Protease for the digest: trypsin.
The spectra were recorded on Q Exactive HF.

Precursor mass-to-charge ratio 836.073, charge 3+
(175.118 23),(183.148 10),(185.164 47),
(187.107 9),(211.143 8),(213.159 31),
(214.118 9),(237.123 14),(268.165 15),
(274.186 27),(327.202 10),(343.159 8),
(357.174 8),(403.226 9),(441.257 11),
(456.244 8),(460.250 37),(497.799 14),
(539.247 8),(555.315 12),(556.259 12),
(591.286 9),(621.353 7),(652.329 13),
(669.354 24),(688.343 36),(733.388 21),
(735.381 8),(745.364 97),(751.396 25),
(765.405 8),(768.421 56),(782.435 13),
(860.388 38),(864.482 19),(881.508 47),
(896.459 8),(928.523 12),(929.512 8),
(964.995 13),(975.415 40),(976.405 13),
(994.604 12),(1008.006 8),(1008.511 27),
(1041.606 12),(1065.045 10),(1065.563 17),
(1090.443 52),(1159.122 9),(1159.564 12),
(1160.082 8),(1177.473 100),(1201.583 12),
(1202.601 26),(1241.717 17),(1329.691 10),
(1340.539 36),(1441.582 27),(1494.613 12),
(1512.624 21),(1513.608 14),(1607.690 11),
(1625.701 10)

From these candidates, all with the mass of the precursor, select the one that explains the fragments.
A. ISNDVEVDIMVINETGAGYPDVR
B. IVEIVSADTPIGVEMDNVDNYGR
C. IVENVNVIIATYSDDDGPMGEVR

C = IVENVNVIIATYSDDDGPMGEVR. How many b and y ions does each candidate match? 2 for A, 2 for B and 21 for C.

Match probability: 99%
Fragment assignments: 175.118: y1 +R, 274.186: y2 +V, 403.226: y3 +E, 460.250: y4 +G, 591.286: y5 +M, 688.343: y6 +P, 745.364: y7 +G, 860.388: y8 +D, 975.415: y9 +D, 1090.443: y10 +D, 1177.473: y11 +S, 1340.539: y12 +Y, 1441.582: y13 +T, 1512.624: y14 +A, 1625.701: y15 +I, 213.159: b2 +IV, 456.244: b4 +EN, 555.315: b5 +V, 669.354: b6 +N, 768.421: b7 +V, 881.508: b8 +I, 1494.613: y14-H2O, 1607.690: y15-H2O, 652.329: b6-NH3, 751.396: b7-NH3, 864.482: b8-NH3, 185.164: a2, 214.118: int. NV, 327.202: int. NVI, 343.159: int. VEN